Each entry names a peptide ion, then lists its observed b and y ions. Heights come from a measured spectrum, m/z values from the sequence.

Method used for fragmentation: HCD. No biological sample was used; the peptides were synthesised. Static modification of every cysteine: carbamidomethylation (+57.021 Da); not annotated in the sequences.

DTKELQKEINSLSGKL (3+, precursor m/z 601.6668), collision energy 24
{132.10, 733} [y1+] {217.08, 233} [b2+] {260.20, 200} [y2+] {317.22, 333} [y3+] {345.18, 133} [b3+]
{359.71, 67} [y7++] {404.25, 666} [y4+] {416.25, 100} [y8++] {422.23, 67} [b7++] {474.22, 200} [b4+]
{480.77, 67} [y9++] {486.75, 600} [b8++] {517.33, 333} [y5+] {543.30, 433} [b9++] {544.82, 267} [y10++]
{587.30, 467} [b5+] {604.37, 600} [y6+] {608.85, 233} [y11++] {643.83, 233} [b11++] {665.39, 467} [y12++]
{700.38, 233} [b12++] {715.36, 300} [b6+] {718.41, 1000} [y7+] {729.91, 933} [y13++] {743.89, 333} [b13++]
{772.40, 467} [b14++] {793.96, 433} [y14++] {831.49, 433} [y8+] {836.45, 600} [b15++] {843.46, 67} [b7+]
{960.54, 333} [y9+] {972.50, 67} [b8+] {1085.58, 67} [b9+] {1088.63, 67} [y10+]

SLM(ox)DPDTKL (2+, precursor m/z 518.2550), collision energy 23
{132.10, 50} [y1+] {201.12, 410} [b2+] {260.20, 90} [y2+] {348.16, 150} [b3+] {361.24, 180} [y3+]
{418.20, 530} [y7++] {452.71, 70} [b8++] {463.19, 220} [b4+] {474.74, 130} [y8++] {476.27, 20} [y4+]
{573.32, 430} [y5+] {675.27, 90} [b6+] {688.35, 490} [y6+] {776.31, 130} [b7+] {835.39, 1000} [y7+]
{904.41, 70} [b8+]

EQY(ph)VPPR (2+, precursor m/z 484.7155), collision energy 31
{175.12, 160} [y1+] {258.11, 30} [b2+] {272.17, 100} [y2+] {369.22, 1000} [y3+] {468.29, 110} [y4+]
{501.14, 20} [b3+] {711.32, 230} [y5+]

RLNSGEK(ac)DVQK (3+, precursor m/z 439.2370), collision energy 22
{147.11, 380} [y1+] {236.14, 60} [b4++] {264.65, 90} [b5++] {270.19, 100} [b2+] {275.17, 140} [y2+]
{329.17, 60} [b6++] {330.19, 430} [y5++] {374.24, 150} [y3+] {384.24, 430} [b3+] {394.71, 120} [y6++]
{414.22, 170} [b7++] {423.22, 140} [y7++] {466.74, 90} [y8++] {471.27, 400} [b4+] {471.74, 190} [b8++]
{489.27, 750} [y4+] {521.27, 110} [b9++] {528.29, 660} [b5+] {585.30, 40} [b10++] {657.33, 430} [b6+]
{659.37, 1000} [y5+] {788.41, 320} [y6+] {827.44, 80} [b7+] {845.44, 70} [y7+] {932.47, 20} [y8+]
{942.46, 170} [b8+] {1041.53, 60} [b9+]

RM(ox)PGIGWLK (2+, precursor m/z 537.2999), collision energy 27
{147.11, 1000} [y1+] {260.20, 650} [y2+] {304.14, 170} [b2+] {314.67, 40} [b6++] {407.71, 290} [b7++]
{446.28, 70} [y3+] {458.22, 30} [b4+] {459.25, 10} [y8++] {464.25, 90} [b8++] {503.30, 170} [y4+]
{571.30, 220} [b5+] {628.32, 360} [b6+] {673.40, 10} [y6+] {770.46, 140} [y7+] {814.40, 750} [b7+]
{917.49, 30} [y8+] {927.49, 590} [b8+]

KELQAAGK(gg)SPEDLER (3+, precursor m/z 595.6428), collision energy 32
{175.12, 90} [y1+] {258.14, 30} [b2+] {304.16, 30} [y2+] {371.23, 30} [b3+] {379.69, 360} [y6++]
{417.25, 140} [y3+] {423.20, 60} [y7++] {470.76, 20} [b8++] {499.29, 40} [b4+] {514.28, 30} [b9++]
{532.27, 190} [y4+] {544.27, 20} [y8++] {570.32, 90} [b5+] {572.78, 10} [y9++] {608.30, 10} [y10++]
{641.36, 110} [b6+] {661.32, 170} [y5+] {698.38, 90} [b7+] {758.37, 1000} [y6+] {764.39, 10} [y13++]
{845.40, 510} [y7+] {940.52, 30} [b8+] {1027.55, 50} [b9+] {1087.54, 20} [y8+] {1144.56, 50} [y9+]
{1215.60, 30} [y10+] {1286.63, 20} [y11+]

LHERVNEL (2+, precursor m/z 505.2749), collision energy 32
{132.10, 70} [y1+] {251.15, 330} [b2+] {375.21, 80} [b6++] {439.73, 200} [b7++] {448.73, 1000} [y7++]
{536.29, 50} [b4+] {630.36, 90} [y5+] {635.36, 20} [b5+] {749.41, 100} [b6+] {759.40, 820} [y6+]
{878.45, 60} [b7+] {896.46, 170} [y7+]

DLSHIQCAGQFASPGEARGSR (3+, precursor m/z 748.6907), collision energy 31
{175.12, 70} [y1+] {229.12, 70} [b2+] {273.66, 93} [y5++] {319.17, 47} [y3+] {338.18, 70} [y6++]
{415.22, 93} [y8++] {453.21, 326} [b4+] {458.73, 47} [y9++] {494.25, 23} [y10++] {546.31, 47} [y5+]
{566.29, 186} [b5+] {567.79, 47} [y11++] {660.33, 140} [y13++] {694.35, 70} [b6+] {695.84, 163} [y14++]
{775.86, 349} [y15++] {829.43, 47} [y8+] {839.89, 1000} [y16++] {854.38, 47} [b7+] {896.43, 768} [y17++]
{916.46, 23} [y9+] {964.96, 140} [y18++] {982.44, 23} [b9+] {1008.48, 116} [y19++] {1110.50, 23} [b10+]

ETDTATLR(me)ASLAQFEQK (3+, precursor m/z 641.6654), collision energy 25
{147.11, 30} [y1+] {231.10, 60} [b2+] {275.17, 50} [y2+] {375.69, 10} [y6++] {432.23, 10} [y7++]
{551.28, 100} [y4+] {596.33, 130} [y10++] {652.87, 290} [y11++] {679.34, 90} [y5+] {686.86, 10} [b13++]
{703.39, 1000} [y12++] {738.91, 730} [y13++] {750.38, 240} [y6+] {789.44, 330} [y14++] {846.95, 570} [y15++]
{863.46, 100} [y7+] {897.47, 70} [y16++] {950.49, 50} [y8+] {1021.53, 50} [y9+]

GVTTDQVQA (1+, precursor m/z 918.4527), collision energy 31
{157.10, 320} [b2+] {218.11, 610} [y2+] {258.14, 510} [b3+] {359.19, 230} [b4+] {474.22, 320} [b5+]
{602.28, 960} [b6+] {701.35, 1000} [b7+]

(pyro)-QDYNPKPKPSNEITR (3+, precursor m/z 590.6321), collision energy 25
{175.12, 40} [y1+] {276.17, 40} [y2+] {389.25, 90} [y3+] {390.13, 70} [b3+] {408.71, 460} [y7++]
{472.76, 40} [y8++] {504.17, 120} [b4+] {518.29, 80} [y4+] {521.29, 390} [y9++] {526.26, 40} [b9++]
{569.78, 20} [b10++] {601.23, 20} [b5+] {626.80, 20} [b11++] {632.34, 90} [y5+] {633.86, 1000} [y11++]
{690.88, 90} [y12++] {691.32, 20} [b12++] {719.37, 110} [y6+] {816.42, 260} [y7+] {826.37, 20} [b7+]
{954.47, 140} [b8+] {1041.57, 60} [y9+]

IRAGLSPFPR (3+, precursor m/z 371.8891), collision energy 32
{136.59, 10} [y2++] {175.12, 390} [y1+] {258.65, 350} [y4++] {270.19, 100} [b2+] {272.17, 890} [y2+]
{299.69, 50} [b6++] {341.23, 20} [b3+] {348.21, 30} [b7++] {398.25, 410} [b4+] {419.24, 490} [y3+]
{511.34, 510} [b5+] {516.29, 1000} [y4+] {598.37, 280} [b6+] {603.32, 70} [y5+]

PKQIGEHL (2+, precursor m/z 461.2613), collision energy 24
{132.10, 80} [y1+] {226.15, 1000} [b2+] {269.16, 320} [y2+] {354.21, 270} [b3+] {395.71, 620} [b7++]
{412.73, 440} [y7++] {455.22, 370} [y4+] {467.30, 130} [b4+] {568.31, 470} [y5+] {653.36, 100} [b6+]
{696.37, 880} [y6+] {824.46, 240} [y7+]